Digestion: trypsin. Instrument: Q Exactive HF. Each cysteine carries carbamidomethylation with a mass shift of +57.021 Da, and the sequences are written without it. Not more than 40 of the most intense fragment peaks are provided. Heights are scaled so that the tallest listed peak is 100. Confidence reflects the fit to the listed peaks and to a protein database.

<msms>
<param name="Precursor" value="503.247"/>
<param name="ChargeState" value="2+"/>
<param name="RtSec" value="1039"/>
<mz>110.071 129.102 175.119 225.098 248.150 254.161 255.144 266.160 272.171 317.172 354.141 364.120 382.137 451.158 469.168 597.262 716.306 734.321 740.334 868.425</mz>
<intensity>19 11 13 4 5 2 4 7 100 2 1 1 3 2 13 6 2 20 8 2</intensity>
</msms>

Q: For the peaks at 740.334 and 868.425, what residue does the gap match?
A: For a gap of 128.091, the match is lysine (K), with residue mass 128.095.

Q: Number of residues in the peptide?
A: Length: 8 residues.

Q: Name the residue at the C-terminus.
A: Arginine (R)

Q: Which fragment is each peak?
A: y1 = 175.12, y2 = 272.17, y6 = 740.33, y7 = 868.43, b2 = 266.16, b6 = 734.32, y2-H2O = 254.16, y2-NH3 = 255.14, b2-H2O = 248.15, b6-H2O = 716.31, SH internal = 225.10, SHE internal = 354.14, HED internal = 382.14, SHED internal = 469.17, H immonium = 110.07

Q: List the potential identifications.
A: HKSHEDPR (very high, 99%)

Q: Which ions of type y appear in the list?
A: y1, y2, y6 and y7.